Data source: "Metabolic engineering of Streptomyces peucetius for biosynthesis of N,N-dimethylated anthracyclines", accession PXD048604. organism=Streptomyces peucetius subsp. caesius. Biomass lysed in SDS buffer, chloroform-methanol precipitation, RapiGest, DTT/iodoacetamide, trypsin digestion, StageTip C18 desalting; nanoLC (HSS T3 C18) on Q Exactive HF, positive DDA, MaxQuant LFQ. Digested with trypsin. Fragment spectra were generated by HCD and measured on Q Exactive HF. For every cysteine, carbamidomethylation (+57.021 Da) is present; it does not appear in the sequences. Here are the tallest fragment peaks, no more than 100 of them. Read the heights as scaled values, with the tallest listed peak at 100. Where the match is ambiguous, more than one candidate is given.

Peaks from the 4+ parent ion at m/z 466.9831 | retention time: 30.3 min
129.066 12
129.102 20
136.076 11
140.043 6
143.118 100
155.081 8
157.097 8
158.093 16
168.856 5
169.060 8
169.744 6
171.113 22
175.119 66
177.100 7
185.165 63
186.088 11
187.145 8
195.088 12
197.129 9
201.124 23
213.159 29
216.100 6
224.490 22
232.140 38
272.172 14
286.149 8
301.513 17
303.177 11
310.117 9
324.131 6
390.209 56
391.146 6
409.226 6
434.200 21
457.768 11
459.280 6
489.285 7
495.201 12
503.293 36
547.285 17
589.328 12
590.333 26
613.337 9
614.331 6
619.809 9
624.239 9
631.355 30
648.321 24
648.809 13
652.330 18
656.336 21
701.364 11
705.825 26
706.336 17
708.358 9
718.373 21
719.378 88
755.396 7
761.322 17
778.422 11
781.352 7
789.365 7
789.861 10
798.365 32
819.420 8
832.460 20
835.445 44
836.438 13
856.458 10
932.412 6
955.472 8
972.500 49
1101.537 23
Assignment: VGIGQDGHEHGFQLSQR
How sure: possible
Also possible: VGIGQDGHEHGFQISQR (possible)
The I/L forms fit the peaks equally well.
Peak assignments for the leading candidate:
y1 175.119
y3 390.209
y8 972.500
y7 835.445
y4 503.293
y14^2+ 798.365
y5 631.355
y12^2+ 705.825
y11^2+ 648.321
y9 1101.537
a2 129.102
y1-NH3 158.093
y2 303.177
y6 778.422
y14-NH3^2+ 789.861
int DGH 310.117
y10^2+ 619.809
y5-H2O 613.337
y2-NH3 286.149
b2 157.097
y8-NH3 955.472
y14-H2O^2+ 789.365
y5-NH3 614.331
int GHE 324.131
y7-H2O^2+ 409.226